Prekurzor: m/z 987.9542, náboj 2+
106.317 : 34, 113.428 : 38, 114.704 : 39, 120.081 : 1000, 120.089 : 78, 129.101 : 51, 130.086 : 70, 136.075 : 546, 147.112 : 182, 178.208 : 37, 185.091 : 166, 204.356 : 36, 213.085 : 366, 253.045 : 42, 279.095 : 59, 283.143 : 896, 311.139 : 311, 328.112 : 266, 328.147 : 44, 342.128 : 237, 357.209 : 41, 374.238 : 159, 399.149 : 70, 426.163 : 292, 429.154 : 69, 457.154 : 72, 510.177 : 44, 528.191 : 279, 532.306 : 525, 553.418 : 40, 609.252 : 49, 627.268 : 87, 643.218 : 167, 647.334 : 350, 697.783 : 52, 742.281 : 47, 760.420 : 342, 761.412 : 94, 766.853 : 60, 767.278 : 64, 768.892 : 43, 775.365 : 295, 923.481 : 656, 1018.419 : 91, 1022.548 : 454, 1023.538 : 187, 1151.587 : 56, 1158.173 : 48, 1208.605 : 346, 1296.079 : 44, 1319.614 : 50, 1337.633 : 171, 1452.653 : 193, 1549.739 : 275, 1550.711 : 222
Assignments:
120.081	F immonium
129.101	y1-18
130.086	y1-17
136.075	Y immonium
147.112	y1
185.091	internal DP-28
213.085	internal DP
279.095	internal YD
283.143	a2
311.139	b2
328.112	internal DPD
342.128	internal PDE
357.209	y3-17
374.238	y3
399.149	internal PDEG
426.163	b3
457.154	internal DPDE
528.191	internal PDEGE
532.306	y5
647.334	y6
760.420	y7
766.853	y14-17^2+
767.278	b6
775.365	y14^2+
923.481	y8
1022.548	y9
1151.587	y10
1208.605	y11
1337.633	y12
1452.653	y13
1549.739	y14
Putative IDs:
  FYDPDEGEVYLDGTNIK - 0.99
Elemental formula: C89H127N19O32 | Calculated monoisotopic mass: 1973.8895 Da | Precursor error: +2.2 ppm | Intensity explained: 84% | Protein match: ABC transporter B family member 2 (abcB2, Q54BT3) | Position in protein: 525-541 | Species: Dictyostelium discoideum

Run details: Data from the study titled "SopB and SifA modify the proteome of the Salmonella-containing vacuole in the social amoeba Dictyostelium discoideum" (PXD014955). Species in the dataset: Dictyostelium discoideum and Salmonella enterica subsp. enterica serovar Typhimurium str. 14028S. The sample: fraction: gel slice 1. Enzymatic digestion was performed using trypsin. MS2 spectra: HCD, acquired on Q Exactive.